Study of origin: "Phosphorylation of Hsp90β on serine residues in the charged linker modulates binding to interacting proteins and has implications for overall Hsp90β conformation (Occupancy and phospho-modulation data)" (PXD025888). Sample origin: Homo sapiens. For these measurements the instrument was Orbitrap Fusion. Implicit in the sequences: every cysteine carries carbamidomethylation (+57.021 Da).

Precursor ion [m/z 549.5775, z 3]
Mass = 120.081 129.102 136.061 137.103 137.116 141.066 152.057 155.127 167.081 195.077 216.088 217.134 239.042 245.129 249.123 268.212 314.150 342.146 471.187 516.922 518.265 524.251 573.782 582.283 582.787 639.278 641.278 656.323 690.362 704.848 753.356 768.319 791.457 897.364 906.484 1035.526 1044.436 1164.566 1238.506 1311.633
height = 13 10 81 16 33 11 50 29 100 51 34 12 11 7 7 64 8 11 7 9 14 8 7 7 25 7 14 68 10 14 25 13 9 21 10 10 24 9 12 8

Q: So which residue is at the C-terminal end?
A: The residue is lysine (K).

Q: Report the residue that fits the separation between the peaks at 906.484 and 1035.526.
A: gap=129.042; residue=glutamate (E); residue mass=129.043

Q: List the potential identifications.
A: AS[Phospho]PFEEDQNR[Label:13C(6)15N(4)]DLK[Label:13C(6)15N(2)]
Confidence: 99%

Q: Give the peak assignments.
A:
- F immonium, 120.081
- y1-H2O, 137.116
- b2-H3PO4, 141.066
- y1, 155.127
- b2, 239.042
- y2, 268.212
- precursor-H3PO4+++, 516.922
- y8++, 518.265
- DQNR[Label:13C(6)15N(4)] internal, 524.251
- y9-H2O++, 573.782
- y9++, 582.787
- b11-H3PO4++, 641.278
- y10++, 656.323
- y11++, 704.848
- y6, 791.457
- y7, 906.484
- y8, 1035.526
- y9, 1164.566
- y10, 1311.633

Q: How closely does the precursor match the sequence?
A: A theoretical m/z of 549.5774 puts the error at +0.2 ppm.

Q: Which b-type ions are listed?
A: b2.